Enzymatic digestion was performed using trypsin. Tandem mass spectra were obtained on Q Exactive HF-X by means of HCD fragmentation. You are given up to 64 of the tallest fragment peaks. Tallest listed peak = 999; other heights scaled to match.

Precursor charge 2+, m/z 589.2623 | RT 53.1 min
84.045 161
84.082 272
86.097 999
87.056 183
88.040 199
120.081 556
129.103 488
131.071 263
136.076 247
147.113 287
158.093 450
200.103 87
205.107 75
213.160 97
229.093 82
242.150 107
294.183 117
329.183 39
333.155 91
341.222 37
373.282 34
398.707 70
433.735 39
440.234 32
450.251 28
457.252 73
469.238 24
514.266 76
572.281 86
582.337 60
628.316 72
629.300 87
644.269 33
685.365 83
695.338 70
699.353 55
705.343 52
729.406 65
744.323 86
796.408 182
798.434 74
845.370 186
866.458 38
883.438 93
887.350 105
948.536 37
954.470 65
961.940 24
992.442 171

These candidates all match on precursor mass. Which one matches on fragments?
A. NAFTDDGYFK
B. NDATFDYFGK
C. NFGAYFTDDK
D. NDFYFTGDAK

The answer is A.

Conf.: very strong, 99%
Ion assignments:
imm(K-17): 84.082
a1: 87.056
imm(D): 88.040
imm(F): 120.081
y1-18: 129.103
imm(Y): 136.076
y1: 147.113
a2: 158.093
y2: 294.183
b3: 333.155
y3: 457.252
y4: 514.266
y5: 629.300
y6: 744.323
y7: 845.370
y8: 992.442